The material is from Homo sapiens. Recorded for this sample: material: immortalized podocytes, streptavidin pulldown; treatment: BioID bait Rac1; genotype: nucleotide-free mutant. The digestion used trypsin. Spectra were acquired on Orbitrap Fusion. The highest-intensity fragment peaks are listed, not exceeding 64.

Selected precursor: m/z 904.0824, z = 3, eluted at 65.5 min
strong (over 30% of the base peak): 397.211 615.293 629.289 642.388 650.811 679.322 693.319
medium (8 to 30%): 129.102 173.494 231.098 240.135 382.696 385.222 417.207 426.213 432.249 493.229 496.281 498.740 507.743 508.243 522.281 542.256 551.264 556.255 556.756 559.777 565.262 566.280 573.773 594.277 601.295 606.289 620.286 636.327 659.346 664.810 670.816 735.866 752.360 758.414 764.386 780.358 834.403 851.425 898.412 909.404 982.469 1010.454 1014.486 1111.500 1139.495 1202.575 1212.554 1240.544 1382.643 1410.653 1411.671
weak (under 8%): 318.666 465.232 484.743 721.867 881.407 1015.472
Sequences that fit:
#1 RVEHNQSYSQAGITETEWTSGSS(+27.99)K 0.25
#2 RVEHNQSYSQAGITETEWTS(+27.99)GSSK 0.25
#3 RVEHNQSYSQAGITETEWTSGS(+27.99)SK 0.25
#4 RVEHNQSYSQAGITETEWT(+27.99)SGSSK 0.05
Protein's organism: Homo sapiens
Observed mass: 2709.225 Da
Ion assignments for the leading candidate:
| m/z | ion |
|---|---|
| 493.229 | y5 |
| 594.277 | y6 |
| 780.358 | y7 |
| 909.404 | y8 |
| 1010.454 | y9 |
| 1139.495 | y10 |
| 1240.544 | y11 |
| 1410.653 | y13 |
| 385.222 | b3 |
| 522.281 | b4 |
| 636.327 | b5 |
| 318.666 | b5²⁺ |
| 764.386 | b6 |
| 382.696 | b6²⁺ |
| 851.425 | b7 |
| 426.213 | b7²⁺ |
| 1014.486 | b8 |
| 507.743 | b8²⁺ |
| 551.264 | b9²⁺ |
| 615.293 | b10²⁺ |
| 650.811 | b11²⁺ |
| 679.322 | b12²⁺ |
| 735.866 | b13²⁺ |
| 129.102 | y1-H2O |
| 834.403 | b7-NH3 |
| 417.207 | b7-H2O²⁺ |
| 498.740 | b8-H2O²⁺ |
| 542.256 | b9-H2O²⁺ |
| 1212.554 | b10-NH3 |
| 606.289 | b10-H2O²⁺ |
| 670.816 | b12-NH3²⁺ |
| 898.412 | prec-NH3³⁺ |
| 231.098 | TE internal |
| 508.243 | b8²⁺ M+1 |